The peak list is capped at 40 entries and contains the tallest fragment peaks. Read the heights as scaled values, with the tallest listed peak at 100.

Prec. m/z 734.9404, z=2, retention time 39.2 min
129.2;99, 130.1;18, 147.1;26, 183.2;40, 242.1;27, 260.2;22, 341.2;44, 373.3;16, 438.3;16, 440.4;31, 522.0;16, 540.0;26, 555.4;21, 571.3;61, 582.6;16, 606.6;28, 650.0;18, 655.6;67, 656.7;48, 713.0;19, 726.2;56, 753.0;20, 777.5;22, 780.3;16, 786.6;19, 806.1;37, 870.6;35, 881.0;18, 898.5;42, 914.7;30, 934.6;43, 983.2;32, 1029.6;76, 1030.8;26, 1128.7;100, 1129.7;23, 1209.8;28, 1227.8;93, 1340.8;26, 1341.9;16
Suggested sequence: KIVVDQSQPTLIK
Conf.: 0.99
Modifications: none
Chemical formula: C66H117N17O20
Mass error: +0.1 ppm
Bonds covered: 10 of 12
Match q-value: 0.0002
From protein: Amidinotransferase (gatm, A0A1S1P0T0)
Organism: Methylorubrum extorquens
Observed mass: 1467.866 Da
Identified fragments: y1 at 147.1; y2 at 260.2; y3 at 373.3; y5 at 571.3; y7 at 786.6; y8 at 914.7; y9 at 1029.6; y10 at 1128.7; y11 at 1227.8; y12 at 1340.8; b2 at 242.1; b3 at 341.2; b4 at 440.4; b5 at 555.4; b8 at 898.5; b11 at 1209.8; y1-18 at 129.2; b10-18^2 at 540.0; precursor-18^2 at 726.2; y9 isotope at 1030.8; y10 isotope at 1129.7; y12 isotope at 1341.9

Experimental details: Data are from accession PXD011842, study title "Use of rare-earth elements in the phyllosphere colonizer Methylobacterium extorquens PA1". Sample species: Methylorubrum extorquens PA1. Conditions of this sample: strain: PA1; material: bacterial cells. Protein cleavage by trypsin. Mass spectrometer: Orbitrap Fusion. Fragmentation method: HCD. MS2 resolution: low (0.5 m/z tolerance).